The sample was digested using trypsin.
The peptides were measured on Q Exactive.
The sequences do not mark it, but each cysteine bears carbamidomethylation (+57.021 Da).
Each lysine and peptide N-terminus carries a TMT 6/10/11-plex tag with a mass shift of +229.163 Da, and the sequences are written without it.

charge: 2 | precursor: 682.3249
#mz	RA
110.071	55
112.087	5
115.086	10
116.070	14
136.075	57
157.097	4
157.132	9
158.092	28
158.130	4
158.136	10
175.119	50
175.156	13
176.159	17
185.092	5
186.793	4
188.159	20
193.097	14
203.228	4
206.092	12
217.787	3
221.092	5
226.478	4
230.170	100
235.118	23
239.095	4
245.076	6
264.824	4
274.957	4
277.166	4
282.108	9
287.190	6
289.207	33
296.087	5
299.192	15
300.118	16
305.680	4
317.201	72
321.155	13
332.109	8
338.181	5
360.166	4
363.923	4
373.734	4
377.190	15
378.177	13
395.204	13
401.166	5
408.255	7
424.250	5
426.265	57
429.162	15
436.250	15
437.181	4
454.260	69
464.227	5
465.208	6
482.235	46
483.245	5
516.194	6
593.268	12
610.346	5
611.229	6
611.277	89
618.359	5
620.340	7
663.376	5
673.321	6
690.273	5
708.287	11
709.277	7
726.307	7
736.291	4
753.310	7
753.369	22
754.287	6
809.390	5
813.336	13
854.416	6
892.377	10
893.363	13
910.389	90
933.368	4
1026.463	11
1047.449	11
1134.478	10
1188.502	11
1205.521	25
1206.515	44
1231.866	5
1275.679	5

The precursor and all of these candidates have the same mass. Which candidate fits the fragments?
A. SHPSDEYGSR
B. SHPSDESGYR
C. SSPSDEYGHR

Answer: B, SHPSDESGYR.

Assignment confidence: confident, 99%
Fragment annotation: 230.17 -> intact tag; 910.39 -> y8; 611.28 -> y5; 317.20 -> b1; 454.26 -> b2; 426.27 -> a2; 136.08 -> immonium Y; 110.07 -> immonium H; 175.12 -> y1; 482.24 -> y4; 289.21 -> a1; 158.09 -> y1-NH3; 235.12 -> int(HP); 753.37 -> b5; 300.12 -> int(PSD); 436.25 -> b2-H2O; 377.19 -> b5++; 429.16 -> int(PSDE); 193.10 -> int(GY-CO); 321.16 -> y2-NH3; 813.34 -> y7; 378.18 -> y3-NH3; 395.20 -> y3; 893.36 -> y8-NH3; 593.27 -> y5-H2O; 708.29 -> y6-H2O; 1026.46 -> b8; 1047.45 -> y9; 892.38 -> y8-H2O; 282.11 -> int(PSD-H2O); 332.11 -> int(SDE); 726.31 -> y6; 709.28 -> y6-NH3; 620.34 -> b4-H2O; 465.21 -> y4-NH3; 673.32 -> precursor-H2O++; 516.19 -> int(PSDES); 245.08 -> int(DE); 185.09 -> int(PS); 338.18 -> y2; 112.09 -> immonium R-NH3; 464.23 -> y4-H2O; 221.09 -> int(GY); 437.18 -> int(HPSD); 157.10 -> int(PS-CO)